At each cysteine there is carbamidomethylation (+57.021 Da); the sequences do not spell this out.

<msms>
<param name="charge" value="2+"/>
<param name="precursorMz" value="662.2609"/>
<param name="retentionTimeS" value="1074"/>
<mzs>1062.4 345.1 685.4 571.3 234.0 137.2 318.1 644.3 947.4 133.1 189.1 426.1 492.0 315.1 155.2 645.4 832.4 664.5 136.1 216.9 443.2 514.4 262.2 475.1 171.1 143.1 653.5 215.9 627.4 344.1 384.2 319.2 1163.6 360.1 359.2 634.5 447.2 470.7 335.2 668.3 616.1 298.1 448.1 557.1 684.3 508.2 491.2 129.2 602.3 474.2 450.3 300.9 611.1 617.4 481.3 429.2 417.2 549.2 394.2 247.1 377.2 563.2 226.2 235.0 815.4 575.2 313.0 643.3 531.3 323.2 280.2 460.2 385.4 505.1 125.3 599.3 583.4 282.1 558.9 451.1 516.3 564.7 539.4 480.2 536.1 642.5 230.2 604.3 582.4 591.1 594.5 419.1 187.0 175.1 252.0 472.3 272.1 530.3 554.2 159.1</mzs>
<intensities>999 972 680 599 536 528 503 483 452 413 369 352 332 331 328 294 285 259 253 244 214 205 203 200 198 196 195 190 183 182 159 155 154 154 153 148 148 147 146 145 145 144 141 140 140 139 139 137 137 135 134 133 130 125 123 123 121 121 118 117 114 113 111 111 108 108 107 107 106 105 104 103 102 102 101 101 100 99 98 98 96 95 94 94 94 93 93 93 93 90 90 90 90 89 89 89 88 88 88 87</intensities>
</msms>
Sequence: CTDDFNGAQCK[Label:13C(6)15N(2)]
Certainty: almost certain, 99%
Modifications: a heavy SILAC label on K11
Formula: C45[13C]6H78N14[15N]2O21S2
Monoisotopic mass: 1322.5111 Da
Explained intensity: 38%
Bond coverage: 10 of 10
Precursor neutral mass: 1322.507 Da
Stretches of unproven order: none
Peak assignments: 155.2 -> y1, 315.1 -> y2, 443.2 -> y3, 514.4 -> y4, 571.3 -> y5, 685.4 -> y6, 832.4 -> y7, 947.4 -> y8, 1062.4 -> y9, 1163.6 -> y10, 582.4 -> y10(2+), 262.2 -> b2, 377.2 -> b3, 492.0 -> b4, 137.2 -> y1-18, 298.1 -> y2-17, 668.3 -> y6-17, 815.4 -> y7-17, 359.2 -> b3-18, 474.2 -> b4-18, 133.1 -> a1, 234.0 -> a2, 653.5 -> precursor-18(2+)

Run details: Source species: Homo sapiens. Experimental condition: strain: HEK293 Flp-In T-REx; material: whole cell lysate; medium: SILAC DMEM high glucose with 10% dialyzed FBS; time: 72 h after siRNA transfection; silac mix: TRABD siRNA versus non-targeting siRNA. Digested with trypsin. Fragmentation by HCD; spectra measured on Orbitrap Ascend. Fragment masses are of low resolution, good to about 0.5 m/z.